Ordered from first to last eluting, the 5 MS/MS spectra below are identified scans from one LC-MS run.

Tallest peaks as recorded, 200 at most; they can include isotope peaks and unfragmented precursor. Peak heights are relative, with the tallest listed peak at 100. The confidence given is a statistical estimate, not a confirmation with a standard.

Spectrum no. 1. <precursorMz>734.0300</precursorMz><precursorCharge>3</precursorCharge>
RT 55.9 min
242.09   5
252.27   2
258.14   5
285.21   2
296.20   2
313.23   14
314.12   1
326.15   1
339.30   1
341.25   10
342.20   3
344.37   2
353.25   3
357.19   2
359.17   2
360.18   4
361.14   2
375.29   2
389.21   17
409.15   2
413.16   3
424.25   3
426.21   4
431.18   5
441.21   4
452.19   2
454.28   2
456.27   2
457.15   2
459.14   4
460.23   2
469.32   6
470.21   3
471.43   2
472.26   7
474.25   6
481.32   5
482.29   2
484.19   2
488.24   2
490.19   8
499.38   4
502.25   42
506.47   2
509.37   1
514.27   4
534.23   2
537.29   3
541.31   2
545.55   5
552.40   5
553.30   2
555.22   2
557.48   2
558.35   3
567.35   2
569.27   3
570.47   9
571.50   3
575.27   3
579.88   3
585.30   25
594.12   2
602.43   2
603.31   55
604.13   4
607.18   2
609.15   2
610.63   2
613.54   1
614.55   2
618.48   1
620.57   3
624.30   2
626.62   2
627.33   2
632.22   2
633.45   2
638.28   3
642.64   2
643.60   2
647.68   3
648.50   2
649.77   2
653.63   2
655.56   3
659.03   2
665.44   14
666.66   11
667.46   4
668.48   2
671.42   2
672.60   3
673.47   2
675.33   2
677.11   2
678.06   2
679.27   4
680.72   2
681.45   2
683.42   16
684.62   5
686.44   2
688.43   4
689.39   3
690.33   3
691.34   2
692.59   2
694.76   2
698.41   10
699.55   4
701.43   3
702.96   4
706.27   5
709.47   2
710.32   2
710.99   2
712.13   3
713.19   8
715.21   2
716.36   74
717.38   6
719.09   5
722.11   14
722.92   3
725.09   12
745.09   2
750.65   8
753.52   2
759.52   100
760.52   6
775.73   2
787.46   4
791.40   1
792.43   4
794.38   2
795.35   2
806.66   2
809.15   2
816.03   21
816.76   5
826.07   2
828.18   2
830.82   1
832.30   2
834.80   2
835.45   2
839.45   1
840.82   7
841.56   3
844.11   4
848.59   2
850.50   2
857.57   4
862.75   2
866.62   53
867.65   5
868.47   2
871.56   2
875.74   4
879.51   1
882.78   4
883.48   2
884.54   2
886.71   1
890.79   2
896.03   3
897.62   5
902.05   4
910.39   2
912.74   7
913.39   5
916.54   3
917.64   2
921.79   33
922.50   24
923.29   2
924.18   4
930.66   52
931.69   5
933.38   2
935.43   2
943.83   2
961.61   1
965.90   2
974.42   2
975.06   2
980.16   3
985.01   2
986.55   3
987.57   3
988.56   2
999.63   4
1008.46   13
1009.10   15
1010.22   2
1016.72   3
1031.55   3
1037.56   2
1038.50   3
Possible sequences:
* ALGVQTLPQTC[Carbamidomethyl]DEPKAHTSF - 0.99
Theoretical neutral mass: 2199.0630 Da | Matched intensity: 32% | Bonds covered: 9 of 19 | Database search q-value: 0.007 | Measured neutral mass: 2199.068 Da
Peaks accounted for:
b3	242.09
a4	313.23
b4	341.25
b5	469.32
b6	570.47
b6 isotope	571.50
b11++	585.30
b7-H2O	665.44
b7	683.42
b13-H2O++	698.41
y13++	759.52
y7	787.46
y14++	816.03
y15++	866.62
y8	916.54
y8 isotope	917.64
y16++	930.66
y18++	1008.46
y9	1031.55

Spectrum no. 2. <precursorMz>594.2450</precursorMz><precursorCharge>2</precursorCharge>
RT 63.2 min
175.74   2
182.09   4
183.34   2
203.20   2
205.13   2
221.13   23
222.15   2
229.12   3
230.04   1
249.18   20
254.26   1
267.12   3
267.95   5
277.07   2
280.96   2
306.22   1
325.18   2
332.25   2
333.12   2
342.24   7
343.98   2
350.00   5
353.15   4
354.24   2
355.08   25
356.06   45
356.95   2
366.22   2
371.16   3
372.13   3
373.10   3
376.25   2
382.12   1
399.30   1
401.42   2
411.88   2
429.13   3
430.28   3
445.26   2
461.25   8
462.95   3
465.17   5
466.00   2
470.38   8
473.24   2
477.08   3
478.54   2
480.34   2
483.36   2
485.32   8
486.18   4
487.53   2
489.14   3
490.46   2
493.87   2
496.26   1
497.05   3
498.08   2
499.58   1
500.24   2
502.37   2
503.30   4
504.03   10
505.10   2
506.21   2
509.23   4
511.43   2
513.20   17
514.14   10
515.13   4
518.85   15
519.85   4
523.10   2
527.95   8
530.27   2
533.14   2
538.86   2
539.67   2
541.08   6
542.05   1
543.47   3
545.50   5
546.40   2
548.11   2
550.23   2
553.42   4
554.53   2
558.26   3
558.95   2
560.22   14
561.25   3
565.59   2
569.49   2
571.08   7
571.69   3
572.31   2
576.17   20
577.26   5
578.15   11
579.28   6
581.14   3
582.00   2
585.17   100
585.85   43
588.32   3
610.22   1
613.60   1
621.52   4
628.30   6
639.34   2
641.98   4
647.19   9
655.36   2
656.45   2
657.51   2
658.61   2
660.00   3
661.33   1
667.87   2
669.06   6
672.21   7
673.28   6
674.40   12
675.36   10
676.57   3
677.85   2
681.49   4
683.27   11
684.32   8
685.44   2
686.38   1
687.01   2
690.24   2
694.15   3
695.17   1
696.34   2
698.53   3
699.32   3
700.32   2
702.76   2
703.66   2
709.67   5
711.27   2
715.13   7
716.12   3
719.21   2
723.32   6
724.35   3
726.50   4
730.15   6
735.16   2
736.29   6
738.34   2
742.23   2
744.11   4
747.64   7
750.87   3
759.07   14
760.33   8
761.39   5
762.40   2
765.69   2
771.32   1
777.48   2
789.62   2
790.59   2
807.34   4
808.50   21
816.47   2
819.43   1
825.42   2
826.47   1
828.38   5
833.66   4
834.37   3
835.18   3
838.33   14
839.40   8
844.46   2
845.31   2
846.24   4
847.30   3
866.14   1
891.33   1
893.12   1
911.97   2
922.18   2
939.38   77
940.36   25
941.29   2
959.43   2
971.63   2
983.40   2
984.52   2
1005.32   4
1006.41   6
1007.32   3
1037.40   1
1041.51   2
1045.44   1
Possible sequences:
* TFTDYAM[Oxidation]HW - 0.99
Theoretical neutral mass: 1186.4753 Da | Matched intensity: 32% | Bonds covered: 7 of 8 | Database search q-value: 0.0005 | Measured neutral mass: 1186.475 Da
Peaks accounted for:
y1	205.13
a2	221.13
b2	249.18
b3-H2O	332.25
y2	342.24
y7-H2O++	461.25
b4	465.17
b4 isotope	466.00
y3	489.14
y4	560.22
y4 isotope	561.25
p-H2O++	585.17
b5	628.30
b6	699.32
b6 isotope	700.32
y5	723.32
y5 isotope	724.35
b7-H2O	828.38
y6	838.33
y6 isotope	839.40
y7	939.38
y7 isotope	940.36
b8	983.40

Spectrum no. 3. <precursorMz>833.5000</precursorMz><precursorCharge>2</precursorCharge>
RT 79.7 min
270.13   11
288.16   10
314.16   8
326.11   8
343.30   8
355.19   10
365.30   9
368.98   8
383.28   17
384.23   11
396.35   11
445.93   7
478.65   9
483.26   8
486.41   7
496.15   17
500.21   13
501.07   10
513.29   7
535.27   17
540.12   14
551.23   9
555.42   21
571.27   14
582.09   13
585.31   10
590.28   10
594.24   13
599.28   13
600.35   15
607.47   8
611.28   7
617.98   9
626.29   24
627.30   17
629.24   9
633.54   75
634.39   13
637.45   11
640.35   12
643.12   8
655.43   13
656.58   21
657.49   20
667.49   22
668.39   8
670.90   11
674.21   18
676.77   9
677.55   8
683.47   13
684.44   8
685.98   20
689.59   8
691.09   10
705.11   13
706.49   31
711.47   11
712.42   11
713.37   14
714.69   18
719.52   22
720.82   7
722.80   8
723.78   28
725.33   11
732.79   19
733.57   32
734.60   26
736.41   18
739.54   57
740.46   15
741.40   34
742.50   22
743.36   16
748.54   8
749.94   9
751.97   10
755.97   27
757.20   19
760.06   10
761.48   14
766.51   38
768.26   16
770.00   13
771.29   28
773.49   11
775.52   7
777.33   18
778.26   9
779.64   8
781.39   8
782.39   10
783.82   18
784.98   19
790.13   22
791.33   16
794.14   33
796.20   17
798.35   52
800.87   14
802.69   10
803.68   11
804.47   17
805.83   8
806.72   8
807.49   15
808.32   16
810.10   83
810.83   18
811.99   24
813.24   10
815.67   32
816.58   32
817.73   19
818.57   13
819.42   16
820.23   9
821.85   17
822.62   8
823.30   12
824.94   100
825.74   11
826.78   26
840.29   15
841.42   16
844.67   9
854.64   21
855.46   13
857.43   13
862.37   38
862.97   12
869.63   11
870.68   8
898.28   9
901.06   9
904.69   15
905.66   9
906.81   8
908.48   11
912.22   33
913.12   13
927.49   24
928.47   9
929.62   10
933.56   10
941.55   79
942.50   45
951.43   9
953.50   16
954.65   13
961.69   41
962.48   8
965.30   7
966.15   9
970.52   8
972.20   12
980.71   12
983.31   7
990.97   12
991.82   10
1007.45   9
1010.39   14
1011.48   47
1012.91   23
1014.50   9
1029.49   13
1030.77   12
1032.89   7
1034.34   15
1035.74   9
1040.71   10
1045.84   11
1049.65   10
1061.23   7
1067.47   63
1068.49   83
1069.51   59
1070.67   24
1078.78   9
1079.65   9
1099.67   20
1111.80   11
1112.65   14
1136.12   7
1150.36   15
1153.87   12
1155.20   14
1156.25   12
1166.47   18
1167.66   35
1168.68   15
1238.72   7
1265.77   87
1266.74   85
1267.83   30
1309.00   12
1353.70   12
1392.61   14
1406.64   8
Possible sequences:
* SISIPVKSDIAPVARL - 0.99
Theoretical neutral mass: 1664.9825 Da | Matched intensity: 21% | Bonds covered: 7 of 15 | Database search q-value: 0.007 | Measured neutral mass: 1664.985 Da
Peaks accounted for:
b3-H2O or y2-H2O	270.13
b3 or y2	288.16
b4-H2O	383.28
y5	555.42
y6	626.29
y12++	633.54
b7	725.33
y14++	733.57
y7	739.54
y7 isotope	740.46
p-H2O++	824.94
y8	854.64
y8 isotope	855.46
b9	927.49
b9 isotope	928.47
y9	941.55
y9 isotope	942.50
b10	1040.71
y12	1265.77
y12 isotope	1266.74

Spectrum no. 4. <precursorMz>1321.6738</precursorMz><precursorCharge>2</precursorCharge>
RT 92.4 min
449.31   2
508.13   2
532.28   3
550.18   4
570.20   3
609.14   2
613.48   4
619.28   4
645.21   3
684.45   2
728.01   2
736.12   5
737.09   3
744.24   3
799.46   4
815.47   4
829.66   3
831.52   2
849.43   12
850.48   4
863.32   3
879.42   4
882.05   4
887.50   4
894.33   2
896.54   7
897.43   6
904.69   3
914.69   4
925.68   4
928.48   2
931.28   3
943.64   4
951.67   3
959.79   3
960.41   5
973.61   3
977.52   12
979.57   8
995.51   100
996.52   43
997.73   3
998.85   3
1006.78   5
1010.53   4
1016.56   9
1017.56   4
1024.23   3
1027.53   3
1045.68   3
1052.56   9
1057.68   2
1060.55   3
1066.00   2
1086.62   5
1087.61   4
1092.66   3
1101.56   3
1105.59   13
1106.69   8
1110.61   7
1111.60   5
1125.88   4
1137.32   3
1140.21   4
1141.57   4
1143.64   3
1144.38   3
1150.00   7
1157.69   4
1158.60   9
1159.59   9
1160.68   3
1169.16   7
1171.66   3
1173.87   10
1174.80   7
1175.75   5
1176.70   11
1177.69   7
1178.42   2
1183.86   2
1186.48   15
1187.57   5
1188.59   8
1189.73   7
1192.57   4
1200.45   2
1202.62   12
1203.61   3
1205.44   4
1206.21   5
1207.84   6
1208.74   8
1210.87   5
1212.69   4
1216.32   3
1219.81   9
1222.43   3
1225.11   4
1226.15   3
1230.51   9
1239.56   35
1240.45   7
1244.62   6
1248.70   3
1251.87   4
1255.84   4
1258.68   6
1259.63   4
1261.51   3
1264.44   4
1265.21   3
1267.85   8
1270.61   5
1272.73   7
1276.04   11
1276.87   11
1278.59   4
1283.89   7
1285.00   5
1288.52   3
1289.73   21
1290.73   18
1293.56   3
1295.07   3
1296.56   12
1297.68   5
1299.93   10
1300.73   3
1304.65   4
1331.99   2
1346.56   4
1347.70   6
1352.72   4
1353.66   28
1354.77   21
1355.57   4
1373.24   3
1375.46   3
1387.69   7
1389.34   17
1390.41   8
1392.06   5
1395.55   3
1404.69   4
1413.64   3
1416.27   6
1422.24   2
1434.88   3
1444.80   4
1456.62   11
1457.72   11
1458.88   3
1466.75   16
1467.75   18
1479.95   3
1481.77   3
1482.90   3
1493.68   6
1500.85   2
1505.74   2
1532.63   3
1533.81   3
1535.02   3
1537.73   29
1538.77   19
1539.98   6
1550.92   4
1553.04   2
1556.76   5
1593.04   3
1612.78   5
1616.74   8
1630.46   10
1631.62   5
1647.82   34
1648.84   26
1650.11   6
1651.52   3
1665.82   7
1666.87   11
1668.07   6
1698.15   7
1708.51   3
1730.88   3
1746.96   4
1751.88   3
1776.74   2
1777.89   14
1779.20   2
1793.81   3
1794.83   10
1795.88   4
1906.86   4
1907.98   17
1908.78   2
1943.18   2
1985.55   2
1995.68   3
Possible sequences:
* GFC[Carbamidomethyl]KGSVIQKALGGEDVRVTC[Carbamidomethyl]TLF - 0.99
Theoretical neutral mass: 2641.3356 Da | Matched intensity: 41% | Bonds covered: 12 of 23 | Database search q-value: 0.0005 | Measured neutral mass: 2641.333 Da
Peaks accounted for:
b5-H2O	532.28
b5	550.18
b6-H2O	619.28
b8-H2O	831.52
b8	849.43
b8 isotope	850.48
y7-NH3	879.42
y7	896.54
b9-NH3	960.41
b9	977.52
y8	995.51
y8 isotope	996.52
b10	1105.59
b10 isotope	1106.69
y9	1110.61
y9 isotope	1111.60
b11-H2O	1158.60
b11	1176.70
b11 isotope	1177.69
y22++	1219.81
y10	1239.56
y10 isotope	1240.45
b12-NH3	1272.73
y11-H2O	1278.59
b12	1289.73
b12 isotope	1290.73
y11	1296.56
y11 isotope	1297.68
y12	1353.66
y12 isotope	1354.77
y13	1466.75
y13 isotope	1467.75
y14	1537.73
y14 isotope	1538.77
b16	1647.82
y15	1665.82
b17	1746.96

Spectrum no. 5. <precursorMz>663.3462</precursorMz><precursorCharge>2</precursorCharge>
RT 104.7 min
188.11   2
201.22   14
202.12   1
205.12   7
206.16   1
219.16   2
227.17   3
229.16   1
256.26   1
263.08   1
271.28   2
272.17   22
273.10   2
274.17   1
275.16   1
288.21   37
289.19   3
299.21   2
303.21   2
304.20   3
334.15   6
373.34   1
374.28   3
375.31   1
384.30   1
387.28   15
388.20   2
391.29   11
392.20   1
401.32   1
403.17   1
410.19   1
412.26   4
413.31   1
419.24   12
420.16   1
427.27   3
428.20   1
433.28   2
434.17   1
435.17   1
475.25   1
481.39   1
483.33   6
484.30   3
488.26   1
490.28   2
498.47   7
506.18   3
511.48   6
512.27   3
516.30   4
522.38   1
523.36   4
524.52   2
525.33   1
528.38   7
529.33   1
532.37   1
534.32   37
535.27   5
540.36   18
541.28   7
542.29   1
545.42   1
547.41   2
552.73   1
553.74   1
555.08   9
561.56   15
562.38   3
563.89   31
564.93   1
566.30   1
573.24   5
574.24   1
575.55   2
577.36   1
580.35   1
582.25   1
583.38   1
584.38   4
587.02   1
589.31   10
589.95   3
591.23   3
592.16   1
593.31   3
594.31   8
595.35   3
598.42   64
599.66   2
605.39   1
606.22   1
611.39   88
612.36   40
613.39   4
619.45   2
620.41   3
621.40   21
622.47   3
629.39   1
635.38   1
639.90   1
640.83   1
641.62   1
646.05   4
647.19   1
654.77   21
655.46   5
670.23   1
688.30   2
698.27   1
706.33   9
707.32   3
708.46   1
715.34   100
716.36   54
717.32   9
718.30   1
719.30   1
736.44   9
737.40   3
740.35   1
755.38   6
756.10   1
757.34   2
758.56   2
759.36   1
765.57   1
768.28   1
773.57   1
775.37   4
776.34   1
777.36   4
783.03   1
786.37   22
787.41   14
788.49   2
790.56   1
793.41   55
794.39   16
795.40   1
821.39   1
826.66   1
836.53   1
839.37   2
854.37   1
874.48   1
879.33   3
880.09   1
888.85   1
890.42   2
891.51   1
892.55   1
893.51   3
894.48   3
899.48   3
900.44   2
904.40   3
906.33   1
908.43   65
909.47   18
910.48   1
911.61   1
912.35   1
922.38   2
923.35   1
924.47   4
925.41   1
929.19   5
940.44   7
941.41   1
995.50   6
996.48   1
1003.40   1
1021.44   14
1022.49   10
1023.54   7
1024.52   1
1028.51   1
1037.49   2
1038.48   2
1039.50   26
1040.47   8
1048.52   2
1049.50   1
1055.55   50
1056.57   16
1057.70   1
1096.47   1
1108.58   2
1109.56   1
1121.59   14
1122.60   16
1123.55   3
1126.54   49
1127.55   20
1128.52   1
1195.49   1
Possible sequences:
* QGLQLAPGQEVW - 0.99
Theoretical neutral mass: 1324.6776 Da | Matched intensity: 30% | Bonds covered: 7 of 11 | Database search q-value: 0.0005 | Measured neutral mass: 1324.678 Da
Peaks accounted for:
y1	205.12
b3	299.21
y2	304.20
b4	427.27
b4 isotope	428.20
b5-NH3	523.36
b5-NH3 isotope	524.52
b5	540.36
b5 isotope	541.28
b6-H2O	593.31
b6-NH3	594.31
b6-NH3 isotope	595.35
b6	611.39
b6 isotope	612.36
y6	715.34
y6 isotope	716.36
y7	786.37
y7 isotope	787.41
b9	893.51
y8	899.48
y8 isotope	900.44
b11	1121.59
y10-H2O	1122.60

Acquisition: Sample: Homo sapiens. The study asks whether a non-polymerizing form of uromodulin that keeps the external hydrophobic patch (THP+EHP) exists in urine and serum. Uromodulin was immunoprecipitated from human urine (after removing polymerizing THP) or from serum and digested with trypsin or chymotrypsin to map its C terminus by LC-MS/MS with different fragmentation modes. Sample conditions: method: Orbitrap Fusion Lumos, chymotrypsin digest, CID. The digestion used chymotrypsin. The technique used to fragment the peptides was CID. MS2 resolution: low (0.5 m/z tolerance).